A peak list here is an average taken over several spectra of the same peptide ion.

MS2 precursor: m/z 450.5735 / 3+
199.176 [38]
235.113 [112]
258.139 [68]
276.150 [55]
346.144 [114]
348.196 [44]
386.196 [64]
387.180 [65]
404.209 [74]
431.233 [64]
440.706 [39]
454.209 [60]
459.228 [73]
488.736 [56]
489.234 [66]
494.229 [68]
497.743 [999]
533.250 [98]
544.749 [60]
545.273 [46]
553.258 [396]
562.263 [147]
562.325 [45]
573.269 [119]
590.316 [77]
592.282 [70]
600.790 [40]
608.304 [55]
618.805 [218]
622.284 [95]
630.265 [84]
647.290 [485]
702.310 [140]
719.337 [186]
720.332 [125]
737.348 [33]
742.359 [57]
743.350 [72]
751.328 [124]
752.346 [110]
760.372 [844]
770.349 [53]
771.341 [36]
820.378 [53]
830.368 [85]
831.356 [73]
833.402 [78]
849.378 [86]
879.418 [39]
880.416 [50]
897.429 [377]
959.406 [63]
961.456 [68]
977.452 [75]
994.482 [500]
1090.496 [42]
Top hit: ILEPHLNEQEK - 99%
PTMs: none | Formula: C59H96N16O20 | Theoretical neutral mass: 1348.6987 Da | Residues the ladder does not order: E10-K11
Assigned peaks:
mz,ion
199.176,a2
235.113,internal PH
258.139,y2-H2O
276.150,y2
348.196,internal PHL
386.196,y3-H2O
387.180,y3-NH3
404.209,y3
440.706,y7-NH3²⁺
488.736,y8-H2O²⁺
489.234,y8-NH3²⁺
494.229,internal HLNE
497.743,y8²⁺
533.250,y4
553.258,y9-H2O²⁺
562.263,y9²⁺
562.325,a5
590.316,b5
618.805,y10²⁺
630.265,y5-NH3
647.290,y5
719.337,internal PHLNEQ
720.332,internal PHLNEQ iso1
742.359,y6-H2O
743.350,y6-NH3
760.372,y6
879.418,y7-H2O
897.429,y7
977.452,y8-NH3
994.482,y8

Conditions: In terms of species, the sample is from Zea mays. Fragmentation by CID.